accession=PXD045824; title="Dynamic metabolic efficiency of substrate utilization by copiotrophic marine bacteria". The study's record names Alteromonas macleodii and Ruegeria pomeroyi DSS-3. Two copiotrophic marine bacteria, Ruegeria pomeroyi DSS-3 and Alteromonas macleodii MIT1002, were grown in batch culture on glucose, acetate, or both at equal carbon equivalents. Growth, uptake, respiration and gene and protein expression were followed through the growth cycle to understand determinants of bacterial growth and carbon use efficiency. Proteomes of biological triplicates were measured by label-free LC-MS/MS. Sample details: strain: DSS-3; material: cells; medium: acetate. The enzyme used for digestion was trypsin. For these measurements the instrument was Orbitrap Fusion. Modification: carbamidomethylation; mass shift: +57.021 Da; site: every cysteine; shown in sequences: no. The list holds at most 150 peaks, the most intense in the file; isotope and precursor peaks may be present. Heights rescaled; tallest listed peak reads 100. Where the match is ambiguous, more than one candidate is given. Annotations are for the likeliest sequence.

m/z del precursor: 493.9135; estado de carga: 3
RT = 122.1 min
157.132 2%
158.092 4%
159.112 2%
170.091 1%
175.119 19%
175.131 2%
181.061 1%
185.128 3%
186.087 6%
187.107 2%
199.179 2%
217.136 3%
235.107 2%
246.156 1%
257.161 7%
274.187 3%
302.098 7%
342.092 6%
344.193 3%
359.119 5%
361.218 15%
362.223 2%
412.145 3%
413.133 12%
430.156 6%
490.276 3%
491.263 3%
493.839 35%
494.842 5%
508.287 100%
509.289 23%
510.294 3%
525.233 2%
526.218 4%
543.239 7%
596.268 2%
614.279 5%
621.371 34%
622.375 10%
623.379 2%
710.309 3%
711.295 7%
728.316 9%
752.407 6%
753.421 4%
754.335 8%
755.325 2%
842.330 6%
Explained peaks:
ion	m/z
y1 +R	175.119
y2 +V	274.187
y3 +S	361.218
y4 +F	508.287
y5 +I	621.371
y6 +M	752.407
b3 +QDD	359.119
b4 +A	430.156
b5 +L	543.239
b6 +A	614.279
b7 +N	728.316
y1-NH3	158.092
y2-NH3	257.161
y3-NH3	344.193
y4-H2O	490.276
y4-NH3	491.263
b3-NH3	342.092
b4-H2O	412.145
b4-NH3	413.133
b5-H2O	525.233
b5-NH3	526.218
b6-H2O	596.268
b7-H2O	710.309
b7-NH3	711.295
b8-NH3	842.330
AL-CO internal	157.132
SV-CO internal	159.112
AL internal	185.128
AN internal	186.087
SV internal	187.107
FS internal	235.107
DDA internal	302.098
y3 M+1	362.223
y4 M+1	509.289
y4 M+2	510.294
y5 M+1	622.375
y5 M+2	623.379
Hits:
* QDDALANMIFSVR (99%)
Mods: none; Chemical formula: C63H102N18O21S; Mass error: -0.1 ppm; Explained intensity: 84%; Bond coverage: 10 of 12; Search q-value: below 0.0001; From protein: Fumarylacetoacetate hydrolase family protein (SPOA0025, Q5LLJ3); Residues whose order the peaks leave open: Q1-D3